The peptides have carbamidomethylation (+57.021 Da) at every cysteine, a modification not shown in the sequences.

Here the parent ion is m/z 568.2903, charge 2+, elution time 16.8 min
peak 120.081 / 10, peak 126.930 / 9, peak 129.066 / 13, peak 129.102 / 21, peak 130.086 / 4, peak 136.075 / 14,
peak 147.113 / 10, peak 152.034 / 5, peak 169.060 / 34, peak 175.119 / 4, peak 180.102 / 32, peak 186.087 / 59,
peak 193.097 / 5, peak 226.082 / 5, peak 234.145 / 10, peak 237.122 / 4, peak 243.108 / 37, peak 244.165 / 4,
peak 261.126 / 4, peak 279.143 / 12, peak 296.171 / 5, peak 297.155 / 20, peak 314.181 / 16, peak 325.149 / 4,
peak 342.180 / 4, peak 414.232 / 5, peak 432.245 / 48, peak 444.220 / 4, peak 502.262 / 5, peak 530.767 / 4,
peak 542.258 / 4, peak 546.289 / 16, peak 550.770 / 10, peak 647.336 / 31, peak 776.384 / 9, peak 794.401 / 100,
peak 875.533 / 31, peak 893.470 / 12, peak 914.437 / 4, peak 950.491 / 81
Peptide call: GQGVFTNPTSK
How sure: 99%
Not ruled out: none
Theoretical neutral mass: 1134.5669 Da
Mass error: -0.8 ppm
Intensity explained: 73%
Explained peaks: F immonium (120.081), y1-H2O (129.102), y1-NH3 (130.086), y1 (147.113), b2-NH3 (169.060), b2 (186.087), b3-NH3 (226.082), y2 (234.145), b3 (243.108), a4 (314.181), b4-NH3 (325.149), b4 (342.180), y4-H2O (414.232), y4 (432.245), y10-H2O²⁺ (530.767), y5 (546.289), y6 (647.336), y7-H2O (776.384), y7 (794.401), y8 (893.470), y9 (950.491)

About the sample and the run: Digestion: trypsin. Spectra were acquired by HCD fragmentation.